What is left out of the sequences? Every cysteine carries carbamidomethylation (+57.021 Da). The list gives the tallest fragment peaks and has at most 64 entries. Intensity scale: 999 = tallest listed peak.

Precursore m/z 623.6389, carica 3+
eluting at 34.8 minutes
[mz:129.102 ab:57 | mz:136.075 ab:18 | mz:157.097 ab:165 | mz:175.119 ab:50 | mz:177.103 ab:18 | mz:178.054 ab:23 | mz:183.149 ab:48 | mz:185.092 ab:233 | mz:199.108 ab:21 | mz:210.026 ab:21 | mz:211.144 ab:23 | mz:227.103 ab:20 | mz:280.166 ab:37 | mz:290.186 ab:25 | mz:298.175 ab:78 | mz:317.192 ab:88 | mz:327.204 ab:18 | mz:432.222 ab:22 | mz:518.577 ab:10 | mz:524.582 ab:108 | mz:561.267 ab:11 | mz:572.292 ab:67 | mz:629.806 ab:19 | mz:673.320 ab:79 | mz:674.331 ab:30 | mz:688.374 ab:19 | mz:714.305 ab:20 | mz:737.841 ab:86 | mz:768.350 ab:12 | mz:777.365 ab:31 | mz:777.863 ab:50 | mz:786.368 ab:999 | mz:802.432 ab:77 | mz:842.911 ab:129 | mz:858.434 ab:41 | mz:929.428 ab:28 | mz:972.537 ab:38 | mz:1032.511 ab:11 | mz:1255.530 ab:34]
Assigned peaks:
786.368,y14 2+
185.092,b2
157.097,a2
842.911,y15 2+
524.582,y14 3+
317.192,y3
737.841,y13 2+
673.320,y12 2+
298.175,b3
572.292,y10 2+
175.119,y1
777.863,y14-H2O 2+ M+1
183.149,int PL-CO
858.434,y8
280.166,b3-H2O
777.365,y14-H2O 2+
211.144,int PL
432.222,y4
199.108,int PE-CO
227.103,int PE
714.305,int PESDRE
629.806,y11 2+
768.350,b14-NH3 2+
561.267,y5
Best match: SPLPESDREPSLEDAAR
Confidence in the match: very strong, 99%
Modifications: none
Molecular formula: C77H125N23O31
Share of listed intensity explained: 85%
Backbone bonds with an ion: 11 of 16
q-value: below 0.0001
Protein match: Alpha/beta hydrolase (RAM_39720, A0A9R0P4X9)
Position in protein: 43-59
Species: Amycolatopsis mediterranei
Order taken from the database: S1-P2, R8-E9, P10-L12

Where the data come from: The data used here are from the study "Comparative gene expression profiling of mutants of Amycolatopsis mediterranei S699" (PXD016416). The origin of the sample is Amycolatopsis mediterranei S699. Sample conditions: material: cells. The proteins were cleaved with trypsin. Spectrometer: Q Exactive.